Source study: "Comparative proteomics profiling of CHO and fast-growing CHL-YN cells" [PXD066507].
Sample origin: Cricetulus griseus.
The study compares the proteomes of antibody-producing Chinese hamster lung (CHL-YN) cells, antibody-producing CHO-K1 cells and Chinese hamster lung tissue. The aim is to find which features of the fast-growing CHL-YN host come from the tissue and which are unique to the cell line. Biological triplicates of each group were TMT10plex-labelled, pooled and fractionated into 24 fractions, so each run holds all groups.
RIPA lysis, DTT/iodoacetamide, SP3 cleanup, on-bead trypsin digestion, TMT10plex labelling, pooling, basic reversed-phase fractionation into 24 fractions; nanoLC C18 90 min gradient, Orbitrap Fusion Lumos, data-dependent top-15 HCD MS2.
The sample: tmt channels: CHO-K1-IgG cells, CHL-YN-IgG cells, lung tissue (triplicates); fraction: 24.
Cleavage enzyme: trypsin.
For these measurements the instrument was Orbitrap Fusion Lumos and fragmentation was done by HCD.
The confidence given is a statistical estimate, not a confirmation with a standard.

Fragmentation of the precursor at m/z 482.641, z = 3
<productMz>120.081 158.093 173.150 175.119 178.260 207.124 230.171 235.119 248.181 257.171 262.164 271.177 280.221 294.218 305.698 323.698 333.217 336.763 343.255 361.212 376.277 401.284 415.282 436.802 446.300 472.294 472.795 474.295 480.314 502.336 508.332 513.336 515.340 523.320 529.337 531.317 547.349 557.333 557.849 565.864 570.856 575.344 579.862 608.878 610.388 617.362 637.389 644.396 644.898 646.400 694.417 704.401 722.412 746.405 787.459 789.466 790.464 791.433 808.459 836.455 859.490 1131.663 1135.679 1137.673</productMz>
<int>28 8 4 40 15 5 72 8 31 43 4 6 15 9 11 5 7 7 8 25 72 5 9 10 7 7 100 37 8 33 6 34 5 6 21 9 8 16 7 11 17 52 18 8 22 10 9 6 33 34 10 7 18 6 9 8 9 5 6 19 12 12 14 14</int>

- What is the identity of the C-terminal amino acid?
  Arginine (R).

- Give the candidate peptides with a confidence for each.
  - [TMT6plex]-K[TMT6plex]LEDLTLR - 99%

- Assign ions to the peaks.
  175.12 (y1), 502.34 (y4), 617.36 (y5), 746.41 (y6), 859.49 (y7), 294.22 (b1 2+), 415.28 (b3 2+), 472.80 (b4 2+), 529.34 (b5 2+), 579.86 (b6 2+), 158.09 (y1-NH3), 271.18 (y2-NH3), 570.86 (b6-H2O 2+), 230.17 (tag ion)